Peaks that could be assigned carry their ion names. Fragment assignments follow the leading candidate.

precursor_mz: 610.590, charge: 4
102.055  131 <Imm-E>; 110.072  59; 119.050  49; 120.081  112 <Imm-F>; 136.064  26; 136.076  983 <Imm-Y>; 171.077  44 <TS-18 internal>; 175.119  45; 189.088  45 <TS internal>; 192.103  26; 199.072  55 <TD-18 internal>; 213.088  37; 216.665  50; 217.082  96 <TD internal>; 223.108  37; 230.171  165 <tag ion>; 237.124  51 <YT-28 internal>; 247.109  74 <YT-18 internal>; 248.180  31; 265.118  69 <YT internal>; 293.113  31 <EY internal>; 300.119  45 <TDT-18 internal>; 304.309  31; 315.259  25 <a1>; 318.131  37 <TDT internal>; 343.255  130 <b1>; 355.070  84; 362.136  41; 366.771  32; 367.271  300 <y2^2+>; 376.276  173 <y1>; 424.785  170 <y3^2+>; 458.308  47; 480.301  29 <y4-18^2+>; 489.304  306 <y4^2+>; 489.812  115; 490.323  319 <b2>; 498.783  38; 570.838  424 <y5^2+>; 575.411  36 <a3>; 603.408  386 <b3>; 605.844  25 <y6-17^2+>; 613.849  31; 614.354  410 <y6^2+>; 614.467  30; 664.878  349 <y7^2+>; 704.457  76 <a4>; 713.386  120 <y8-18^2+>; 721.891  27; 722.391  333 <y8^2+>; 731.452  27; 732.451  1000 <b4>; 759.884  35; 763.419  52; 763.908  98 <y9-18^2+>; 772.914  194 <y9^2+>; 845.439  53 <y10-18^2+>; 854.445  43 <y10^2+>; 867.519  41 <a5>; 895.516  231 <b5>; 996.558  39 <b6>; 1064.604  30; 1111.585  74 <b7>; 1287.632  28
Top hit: (tmt)-LFLEYTDTSYEDK(tmt)K(tmt)
P(correct): 99%
Lower-ranked matches: none
Elemental formula: C104[13C]12H178N19[15N]3O34
Theoretical neutral mass: 2438.3189 Da
Share of listed intensity explained: 88%
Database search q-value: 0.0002
Residues whose order the peaks leave open: none

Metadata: This one is from Rattus norvegicus. Sample conditions: material: adenohypophysis; multiplexed conditions: negative control and GnRH (gonadorelin) treated. Enzyme: trypsin. Instrument: Q Exactive HF; fragmentation: HCD.